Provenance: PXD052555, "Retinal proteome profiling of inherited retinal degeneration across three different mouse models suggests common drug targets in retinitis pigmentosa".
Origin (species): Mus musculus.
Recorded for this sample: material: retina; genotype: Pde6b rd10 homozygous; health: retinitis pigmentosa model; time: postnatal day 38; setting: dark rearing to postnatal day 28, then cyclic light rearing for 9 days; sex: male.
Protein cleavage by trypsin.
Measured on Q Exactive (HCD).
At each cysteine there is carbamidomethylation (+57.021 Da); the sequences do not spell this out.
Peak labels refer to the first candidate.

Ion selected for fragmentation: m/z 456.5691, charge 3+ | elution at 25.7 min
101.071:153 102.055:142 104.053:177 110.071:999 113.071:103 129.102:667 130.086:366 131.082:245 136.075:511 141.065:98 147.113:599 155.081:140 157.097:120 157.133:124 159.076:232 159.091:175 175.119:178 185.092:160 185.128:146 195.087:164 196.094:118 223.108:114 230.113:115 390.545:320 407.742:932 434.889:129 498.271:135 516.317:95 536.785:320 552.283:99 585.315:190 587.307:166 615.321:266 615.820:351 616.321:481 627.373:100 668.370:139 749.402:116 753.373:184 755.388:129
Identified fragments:
- 110.071: immonium H
- 159.091: immonium W
- 175.119: y1
- 195.087: b2
- 498.271: y4-NH3
- 587.307: y11++
- 615.820: y12++
- 616.321: y12++ 13C
Putative IDs:
1. HGAWGSSAVSRPR: 0.75